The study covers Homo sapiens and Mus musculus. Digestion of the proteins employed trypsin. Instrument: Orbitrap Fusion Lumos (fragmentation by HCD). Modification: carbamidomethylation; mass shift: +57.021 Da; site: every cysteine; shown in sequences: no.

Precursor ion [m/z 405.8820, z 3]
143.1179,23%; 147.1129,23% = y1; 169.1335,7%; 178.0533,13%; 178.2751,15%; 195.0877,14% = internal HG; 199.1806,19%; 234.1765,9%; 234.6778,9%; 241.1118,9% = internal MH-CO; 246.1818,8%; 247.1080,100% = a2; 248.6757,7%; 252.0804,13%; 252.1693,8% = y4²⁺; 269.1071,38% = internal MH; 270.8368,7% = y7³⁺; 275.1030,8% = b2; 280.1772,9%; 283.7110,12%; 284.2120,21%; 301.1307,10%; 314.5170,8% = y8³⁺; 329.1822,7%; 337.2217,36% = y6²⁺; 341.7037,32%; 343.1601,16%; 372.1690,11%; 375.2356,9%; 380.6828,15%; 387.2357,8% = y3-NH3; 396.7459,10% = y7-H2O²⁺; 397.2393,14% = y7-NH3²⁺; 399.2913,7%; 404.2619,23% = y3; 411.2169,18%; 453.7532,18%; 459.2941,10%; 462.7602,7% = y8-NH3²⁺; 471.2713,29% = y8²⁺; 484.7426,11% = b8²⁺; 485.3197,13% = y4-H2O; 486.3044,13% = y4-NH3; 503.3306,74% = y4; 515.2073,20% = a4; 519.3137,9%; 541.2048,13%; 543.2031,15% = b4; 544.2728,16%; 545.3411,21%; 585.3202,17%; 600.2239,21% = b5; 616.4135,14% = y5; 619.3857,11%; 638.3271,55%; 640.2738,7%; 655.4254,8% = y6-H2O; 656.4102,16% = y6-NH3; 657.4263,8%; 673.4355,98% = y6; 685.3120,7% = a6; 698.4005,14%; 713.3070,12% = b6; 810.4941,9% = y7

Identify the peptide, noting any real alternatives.
[Gln->pyro-Glu]-QYMHGIVRTK, 99%